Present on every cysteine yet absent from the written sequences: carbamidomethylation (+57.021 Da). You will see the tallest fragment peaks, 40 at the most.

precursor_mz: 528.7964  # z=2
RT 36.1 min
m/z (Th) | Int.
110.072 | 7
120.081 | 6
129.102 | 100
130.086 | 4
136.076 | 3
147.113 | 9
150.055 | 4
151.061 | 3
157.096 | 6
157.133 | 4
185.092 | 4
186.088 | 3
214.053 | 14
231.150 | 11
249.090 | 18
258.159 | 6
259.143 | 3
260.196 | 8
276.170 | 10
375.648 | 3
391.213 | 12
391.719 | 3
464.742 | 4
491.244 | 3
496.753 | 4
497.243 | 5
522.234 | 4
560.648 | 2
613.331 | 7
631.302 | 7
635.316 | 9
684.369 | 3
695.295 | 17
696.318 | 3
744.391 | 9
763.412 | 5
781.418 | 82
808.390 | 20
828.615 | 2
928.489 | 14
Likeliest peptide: KFPAHSELK
Probability: 99%
Formula: C49H77N13O13
Mass error: +1.8 ppm
Cleavages seen: 6 of 8
Residues whose order the peaks leave open: H5-E7
Labelled peaks: 129.102 is y1-H2O | 781.418 is y7 | 928.489 is y8 | 391.213 is y7++ | 276.170 is b2 | 635.316 is internal PAHSEL | 147.113 is y1 | 260.196 is y2 | 613.331 is y5 | 110.072 is imm H | 258.159 is b2-H2O | 120.081 is imm F | 763.412 is y7-H2O | 464.742 is y8++ | 130.086 is y1-NH3 | 684.369 is y6 | 259.143 is b2-NH3

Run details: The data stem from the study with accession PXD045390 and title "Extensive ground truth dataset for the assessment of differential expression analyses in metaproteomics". Digestion was done with trypsin. Setup: Orbitrap Exploris 480, HCD.